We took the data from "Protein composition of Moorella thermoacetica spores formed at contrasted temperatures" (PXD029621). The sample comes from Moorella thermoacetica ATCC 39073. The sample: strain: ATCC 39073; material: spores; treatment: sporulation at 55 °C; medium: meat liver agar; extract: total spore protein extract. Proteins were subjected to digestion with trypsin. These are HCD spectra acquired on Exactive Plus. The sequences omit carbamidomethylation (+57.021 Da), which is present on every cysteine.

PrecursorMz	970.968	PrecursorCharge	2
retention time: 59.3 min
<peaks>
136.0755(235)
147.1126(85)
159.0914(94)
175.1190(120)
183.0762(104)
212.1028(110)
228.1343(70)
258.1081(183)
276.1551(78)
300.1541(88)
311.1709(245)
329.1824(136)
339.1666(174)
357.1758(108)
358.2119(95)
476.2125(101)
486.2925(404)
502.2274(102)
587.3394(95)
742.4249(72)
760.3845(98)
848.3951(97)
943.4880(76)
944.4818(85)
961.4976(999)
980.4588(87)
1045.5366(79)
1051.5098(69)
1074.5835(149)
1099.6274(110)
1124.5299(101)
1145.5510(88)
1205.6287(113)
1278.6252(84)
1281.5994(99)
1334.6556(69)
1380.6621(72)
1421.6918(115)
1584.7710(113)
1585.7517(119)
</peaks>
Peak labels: 147.1126 is y1+, 276.1551 is y2+, 486.2925 is y4+, 587.3394 is y5+, 961.4976 is y8+, 1074.5835 is y9+, 1205.6287 is y10+, 1334.6556 is y11+, 1421.6918 is y12+, 1584.7710 is y13+, 258.1081 is b3+, 357.1758 is b4+, 943.4880 is y8-H2O+, 944.4818 is y8-NH3+, 183.0762 is b2-H2O+, 339.1666 is b4-H2O+, 502.2274 is b5-H2O+, 329.1824 is a4+, 228.1343 is int(AGV), 476.2125 is int(PYNT), 136.0755 is Imm-Y
Shortlist:
- EAGVYSEMIPYNTPLEK, probability 0.99
PTMs: none | Chemical formula: C87H133N19O29S | Share of listed intensity explained: 65% | Bond coverage: 11 of 16 | Observed mass: 1939.921 Da | Residues the ladder does not order: E1-G3, P10-N12, P14-L15